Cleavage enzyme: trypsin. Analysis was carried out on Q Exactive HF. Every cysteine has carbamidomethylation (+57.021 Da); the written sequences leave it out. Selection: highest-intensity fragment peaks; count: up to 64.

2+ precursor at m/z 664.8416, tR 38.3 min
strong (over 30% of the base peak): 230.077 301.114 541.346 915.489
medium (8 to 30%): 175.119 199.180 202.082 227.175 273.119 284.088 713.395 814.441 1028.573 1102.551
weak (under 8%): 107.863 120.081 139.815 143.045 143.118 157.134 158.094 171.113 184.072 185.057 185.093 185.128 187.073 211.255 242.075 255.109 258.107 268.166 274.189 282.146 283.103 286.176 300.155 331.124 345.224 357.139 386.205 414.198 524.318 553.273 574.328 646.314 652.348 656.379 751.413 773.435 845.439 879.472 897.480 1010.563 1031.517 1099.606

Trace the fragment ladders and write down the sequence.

Charge 2+ and m/z 664.8416 put the neutral mass of the precursor at 1327.669 Da.

With water plus a proton (19.018) as the starting point, the y ladder from the C-terminus reads:
y1 175.119: +156.101 = R
y2 274.189: +99.070 = V
y3 345.224: +71.035 = A
y5 541.346: +196.122 = a gap that fits P + V (order open)
y6 656.379: +115.033 = D
y7 713.395: +57.016 = G
y8 814.441: +101.046 = T
y9 915.489: +101.048 = T
y10 1028.573: +113.084 = L/I
y11 1099.606: +71.033 = A
Between the last y ion and the whole peptide (MH+): 229.07 = a gap that fits D + N (order open)

b series, read from the N-terminus, starting from a proton (1.007):
b2 230.077: +229.070 = a gap that fits D + N (order open)
b3 301.114: +71.037 = A
b4 414.198: +113.084 = L/I

From these steps alone: [229.070]ALTTGD[196.122]AVR. Each L may be isoleucine.

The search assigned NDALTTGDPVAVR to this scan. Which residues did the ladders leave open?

The gap of 229.070 is ND, calculated 229.070.
The gap of 196.122 is PV, calculated 196.121.
Its calculated mass is 1327.673 Da, and the precursor gives 1327.669.

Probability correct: 0.99
Peak identities: [(541.346, "y5"), (301.114, "b3"), (230.077, "b2"), (915.489, "y9"), (814.441, "y8"), (1028.573, "y10"), (713.395, "y7"), (175.119, "y1"), (284.088, "b3-NH3"), (202.082, "a2"), (273.119, "a3"), (143.118, "VA-CO internal"), (157.134, "AL-CO internal"), (171.113, "VA internal"), (1099.606, "y11"), (274.189, "y2"), (345.224, "y3"), (300.155, "DAL internal"), (414.198, "b4"), (283.103, "b3-H2O"), (185.128, "AL internal"), (656.379, "y6"), (268.166, "PVA internal"), (286.176, "ALT internal"), (1010.563, "y10-H2O"), (386.205, "a4"), (524.318, "y5-NH3"), (897.480, "y9-H2O"), (187.073, "DA internal"), (158.094, "y1-NH3")]